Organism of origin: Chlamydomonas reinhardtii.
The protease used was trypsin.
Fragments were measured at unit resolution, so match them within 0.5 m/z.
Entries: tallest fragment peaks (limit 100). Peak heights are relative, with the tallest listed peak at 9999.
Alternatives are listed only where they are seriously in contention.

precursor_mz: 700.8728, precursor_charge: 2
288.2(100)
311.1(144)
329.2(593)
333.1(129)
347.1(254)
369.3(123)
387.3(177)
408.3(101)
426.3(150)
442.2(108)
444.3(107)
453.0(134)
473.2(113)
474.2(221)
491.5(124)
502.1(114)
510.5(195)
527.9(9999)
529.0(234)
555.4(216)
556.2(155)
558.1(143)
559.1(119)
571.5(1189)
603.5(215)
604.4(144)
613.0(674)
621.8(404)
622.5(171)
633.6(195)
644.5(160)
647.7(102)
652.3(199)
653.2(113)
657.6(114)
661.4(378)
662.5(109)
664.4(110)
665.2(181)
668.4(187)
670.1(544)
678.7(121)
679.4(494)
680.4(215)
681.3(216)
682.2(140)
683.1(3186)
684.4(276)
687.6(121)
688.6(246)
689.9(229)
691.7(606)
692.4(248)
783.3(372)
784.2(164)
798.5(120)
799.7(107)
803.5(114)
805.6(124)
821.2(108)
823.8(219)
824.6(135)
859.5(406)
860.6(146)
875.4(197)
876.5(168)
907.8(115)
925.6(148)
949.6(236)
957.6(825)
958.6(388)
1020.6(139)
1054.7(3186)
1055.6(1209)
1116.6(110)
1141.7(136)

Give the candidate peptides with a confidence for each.
1) GTTSPPGVTTDVIR, 0.99

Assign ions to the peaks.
[(603.5, "y(5)"), (957.6, "y(9)"), (1054.7, "y(10)"), (527.9, "y(10)^2+"), (571.5, "y(11)^2+"), (347.1, "b(4)"), (329.2, "b(4)-18"), (679.4, "b(8)-18"), (680.4, "b(8)-18 isotope"), (958.6, "y(9) isotope"), (1055.6, "y(10) isotope")]

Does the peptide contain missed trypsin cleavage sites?
No.